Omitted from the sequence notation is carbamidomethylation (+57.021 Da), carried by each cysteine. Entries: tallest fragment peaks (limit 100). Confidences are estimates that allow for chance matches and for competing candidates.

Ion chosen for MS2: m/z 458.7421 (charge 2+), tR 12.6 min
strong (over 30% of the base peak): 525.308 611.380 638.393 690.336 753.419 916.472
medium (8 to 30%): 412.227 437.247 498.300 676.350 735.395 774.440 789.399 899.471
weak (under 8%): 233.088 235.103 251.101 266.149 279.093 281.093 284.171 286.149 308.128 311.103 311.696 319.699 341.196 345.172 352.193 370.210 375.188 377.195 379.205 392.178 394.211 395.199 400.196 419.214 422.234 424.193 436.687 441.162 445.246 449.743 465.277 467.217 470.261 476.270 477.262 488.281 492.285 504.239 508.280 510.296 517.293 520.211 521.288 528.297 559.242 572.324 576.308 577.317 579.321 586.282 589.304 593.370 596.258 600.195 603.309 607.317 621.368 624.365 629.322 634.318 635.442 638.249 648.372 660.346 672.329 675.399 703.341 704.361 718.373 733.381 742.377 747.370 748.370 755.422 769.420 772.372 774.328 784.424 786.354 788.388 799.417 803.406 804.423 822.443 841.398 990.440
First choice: YDLLQHK - fairly high, 95%
Calculated monoisotopic mass: 915.4814 Da; Explained intensity: 34%; Bond coverage: 5 of 6; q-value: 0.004; Protein match: Nucleoprotein TPR/MLP1 domain-containing protein (PDIGIT_LOCUS3805, A0A9W4U7B5); Protein positions: 747-753; Species: Periconia digitata
Labelled peaks:
mz,ion
284.171,y2
412.227,y3
525.308,y4
638.393,y5
319.699,y5++
753.419,y6
279.093,b2
392.178,b3
395.199,y3-NH3
508.280,y4-NH3
621.368,y5-NH3
251.101,a2
449.743,prec-H2O++
379.205,int(LQH)
492.285,int(LLQH)

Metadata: Species: Periconia digitata. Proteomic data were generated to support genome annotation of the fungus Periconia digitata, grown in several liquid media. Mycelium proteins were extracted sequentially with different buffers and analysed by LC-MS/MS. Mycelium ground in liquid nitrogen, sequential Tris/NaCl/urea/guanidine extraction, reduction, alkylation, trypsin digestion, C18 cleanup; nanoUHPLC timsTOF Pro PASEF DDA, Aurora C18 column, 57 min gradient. Sample conditions: strain: Y3 (CNCM I-4278); material: mycelium. Cleavage enzyme: trypsin. Instrument: timsTOF Pro.